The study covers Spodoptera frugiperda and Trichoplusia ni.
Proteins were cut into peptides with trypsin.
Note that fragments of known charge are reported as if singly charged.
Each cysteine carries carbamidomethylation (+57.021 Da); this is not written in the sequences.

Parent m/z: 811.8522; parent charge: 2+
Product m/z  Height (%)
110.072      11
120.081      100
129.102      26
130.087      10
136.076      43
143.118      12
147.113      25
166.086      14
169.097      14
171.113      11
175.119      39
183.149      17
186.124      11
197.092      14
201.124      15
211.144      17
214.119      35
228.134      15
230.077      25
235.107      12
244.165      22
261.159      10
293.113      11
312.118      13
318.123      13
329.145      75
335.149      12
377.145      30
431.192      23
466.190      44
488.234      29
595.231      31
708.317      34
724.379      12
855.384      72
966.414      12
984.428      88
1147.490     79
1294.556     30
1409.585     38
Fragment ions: 175.119 = y1 +R, 335.149 = y2 +C, 466.190 = y3 +M, 595.231 = y4 +E, 708.317 = y5 +L, 855.384 = y6 +F, 984.428 = y7 +E, 1147.490 = y8 +Y, 1294.556 = y9 +F, 1409.585 = y10 +D, 214.119 = b2 +VN, 329.145 = b3 +D, 318.123 = y2-NH3, 966.414 = y7-H2O, 197.092 = b2-NH3, 312.118 = b3-NH3, 186.124 = a2, 230.077 = internal-ND, 261.159 = internal-FL, 293.113 = internal-YE, 377.145 = internal-NDF, 120.081 = Imm-F, 136.076 = Imm-Y
Possible peptides: {"VNDFYEFLEMCR": 0.99}
Modifications: only the fixed ones; Explained intensity: 75%; Backbone bonds with an ion: 10 of 11; Residues whose order the peaks leave open: V1-N2